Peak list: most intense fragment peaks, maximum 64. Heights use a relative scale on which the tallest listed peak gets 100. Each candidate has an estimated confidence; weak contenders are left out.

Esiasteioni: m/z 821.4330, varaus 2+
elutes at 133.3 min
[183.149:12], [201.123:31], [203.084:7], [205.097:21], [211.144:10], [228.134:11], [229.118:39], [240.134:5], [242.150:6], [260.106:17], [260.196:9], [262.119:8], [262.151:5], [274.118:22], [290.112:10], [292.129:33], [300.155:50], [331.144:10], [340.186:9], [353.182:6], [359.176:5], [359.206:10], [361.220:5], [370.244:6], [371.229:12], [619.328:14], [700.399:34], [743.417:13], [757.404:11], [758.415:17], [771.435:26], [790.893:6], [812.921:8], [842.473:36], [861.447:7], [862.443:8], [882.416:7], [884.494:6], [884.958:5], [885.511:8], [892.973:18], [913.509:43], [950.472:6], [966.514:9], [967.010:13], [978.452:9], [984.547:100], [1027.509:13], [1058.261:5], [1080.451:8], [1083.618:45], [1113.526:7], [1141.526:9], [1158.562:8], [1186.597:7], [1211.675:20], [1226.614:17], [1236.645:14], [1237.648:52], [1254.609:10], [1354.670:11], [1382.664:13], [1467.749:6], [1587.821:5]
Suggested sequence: DLAMQVAAAAPIEVSR [near certain]
Molecular formula: C70H120N20O23S; Intensity explained: 53%; Protein match: Elongation factor Ts (tsf, Q8KBK7); Residues: 187-202; Species: Chlorobaculum tepidum; Measured neutral mass: 1640.851 Da; Residues whose order the peaks leave open: D1-L2, P11-E13
Annotated peaks: 984.547 y10; 300.155 b3; 1083.618 y11; 913.509 y9; 229.118 b2; 842.473 y8; 700.399 y6; 201.123 a2; 771.435 y7; 1211.675 y12; 260.106 MQ internal; 183.149 PI-CO internal; 228.134 QV internal; 331.144 AMQ internal; 211.144 PI internal; 340.186 PIE internal; 812.921 p-NH3²⁺; 203.084 AM internal; 1467.749 b15; 242.150 VAA internal; 359.176 MQV internal; 262.151 y2; 240.134 AAP internal; 361.220 y3

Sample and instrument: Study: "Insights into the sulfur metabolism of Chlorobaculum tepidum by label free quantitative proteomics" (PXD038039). Sample origin: Chlorobaculum tepidum TLS. Sample conditions: material: whole cell lysate; time: 40 hours post incubation. Enzyme: trypsin. The data were collected using HCD fragmentation.